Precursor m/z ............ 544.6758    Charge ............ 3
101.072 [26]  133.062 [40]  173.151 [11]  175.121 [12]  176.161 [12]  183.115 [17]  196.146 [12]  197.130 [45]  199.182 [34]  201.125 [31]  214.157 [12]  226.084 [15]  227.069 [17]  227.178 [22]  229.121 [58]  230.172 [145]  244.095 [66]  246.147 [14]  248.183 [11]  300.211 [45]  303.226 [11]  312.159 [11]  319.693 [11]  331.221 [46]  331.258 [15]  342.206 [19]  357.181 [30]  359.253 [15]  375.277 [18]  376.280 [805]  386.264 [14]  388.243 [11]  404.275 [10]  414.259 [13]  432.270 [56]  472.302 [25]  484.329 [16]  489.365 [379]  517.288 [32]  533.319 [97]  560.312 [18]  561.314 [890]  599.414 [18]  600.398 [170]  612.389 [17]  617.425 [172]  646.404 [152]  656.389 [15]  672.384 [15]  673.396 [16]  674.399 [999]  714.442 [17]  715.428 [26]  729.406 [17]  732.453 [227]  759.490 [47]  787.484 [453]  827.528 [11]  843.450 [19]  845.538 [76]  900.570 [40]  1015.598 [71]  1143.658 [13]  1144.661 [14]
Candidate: (tmt)-TTEIILDQIK(tmt) (firm)
PTMs: a TMT 6/10/11-plex tag on the N-terminus and a TMT 6/10/11-plex tag on K10 | Elemental formula: C68[13C]8H132N14[15N]2O22 | Monoisotopic mass: 1630.9911 Da | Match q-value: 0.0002 | From protein: GntR domain protein (Dhaf_4519, B8FWM2) | Protein positions: 11-20 | Taxon: Desulfitobacterium hafniense | Observed mass: 1631.006 Da | Stretches of unproven order: none
What each peak is:
  376.280 y1
  489.365 y2
  617.425 y3
  732.453 y4
  845.538 y5
  331.221 b1
  432.270 b2
  561.314 b3
  674.399 b4
  787.484 b5
  900.570 b6
  1015.598 b7
  1143.658 b8
  359.253 y1-NH3
  599.414 y3-H2O
  600.398 y3-NH3
  714.442 y4-H2O
  715.428 y4-NH3
  827.528 y5-H2O
  414.259 b2-H2O
  656.389 b4-H2O
  303.226 a1
  404.275 a2
  533.319 a3
  646.404 a4
  759.490 a5
  199.182 int(II-CO)
  201.125 int(LD-CO)
  227.178 int(II)
  229.121 int(LD)
  244.095 int(DQ)
  342.206 int(ILD)
  357.181 int(LDQ)
  101.072 immonium Q
  230.172 intact tag
  1144.661 b8 iso1

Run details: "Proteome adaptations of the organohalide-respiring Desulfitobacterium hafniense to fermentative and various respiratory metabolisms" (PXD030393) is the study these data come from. The specimen is from Desulfitobacterium hafniense DCB-2. Conditions of this sample: strain: DCB-2; material: cells; extract: OFF-Gel peptide fraction; fraction: 02. Peptides were produced with trypsin as the protease. Measured on Orbitrap Fusion Lumos (HCD).